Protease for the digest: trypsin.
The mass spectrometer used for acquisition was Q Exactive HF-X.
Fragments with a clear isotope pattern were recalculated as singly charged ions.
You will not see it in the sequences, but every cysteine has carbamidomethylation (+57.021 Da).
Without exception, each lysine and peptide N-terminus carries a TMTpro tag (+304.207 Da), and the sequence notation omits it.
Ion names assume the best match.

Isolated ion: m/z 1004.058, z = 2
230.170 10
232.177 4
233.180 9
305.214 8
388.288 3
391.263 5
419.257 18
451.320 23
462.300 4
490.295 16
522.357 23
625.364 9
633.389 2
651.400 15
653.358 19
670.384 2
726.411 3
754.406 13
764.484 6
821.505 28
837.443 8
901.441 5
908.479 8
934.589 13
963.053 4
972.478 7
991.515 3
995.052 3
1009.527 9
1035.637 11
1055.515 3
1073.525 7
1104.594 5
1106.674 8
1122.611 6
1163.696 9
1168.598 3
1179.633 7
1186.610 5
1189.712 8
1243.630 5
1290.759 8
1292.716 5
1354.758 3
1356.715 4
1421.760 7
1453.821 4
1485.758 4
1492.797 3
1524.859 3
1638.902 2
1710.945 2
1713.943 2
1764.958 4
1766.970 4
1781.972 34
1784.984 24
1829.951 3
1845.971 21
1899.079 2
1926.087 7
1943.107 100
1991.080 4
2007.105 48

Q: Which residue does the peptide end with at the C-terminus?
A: The residue is lysine (K).

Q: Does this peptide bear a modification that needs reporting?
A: Yes, it is modified: oxidation on M5.

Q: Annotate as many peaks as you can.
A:
451.320: y1
522.357: y2
651.400: y3
764.484: y4
821.505: y5
934.589: y6
1035.637: y7
1106.674: y8
1354.758: y10
419.257: b1
490.295: b2
653.358: b3
754.406: b4
901.441: b5
972.478: b6
1073.525: b7
1186.610: b8
1243.630: b9
1356.715: b10
1485.758: b11
633.389: y3-H2O
1189.712: y9-CH4SO
1290.759: y10-CH4SO
1453.821: y11-CH4SO
1524.859: y12-CH4SO
837.443: b5-CH4SO
908.479: b6-CH4SO
1009.527: b7-CH4SO
1055.515: b7-H2O
1122.611: b8-CH4SO
1168.598: b8-H2O
1179.633: b9-CH4SO
1292.716: b10-CH4SO
1421.760: b11-CH4SO
1492.797: b12-CH4SO
391.263: a1
462.300: a2
625.364: a3
726.411: a4
995.052: precursor-H2O++
2007.105: precursor
305.214: cleaved tag

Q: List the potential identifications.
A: NAYTM[+15.9949]ATLGLEAK (0.99)

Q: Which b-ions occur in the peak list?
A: b1, b2, b3, b4, b5, b6, b7, b8, b9, b10 and b11.

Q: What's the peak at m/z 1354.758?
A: The ion y10 gives the peak at m/z 1354.758; it corresponds to the last 10 residues (TMATLGLEAK), charge 1+.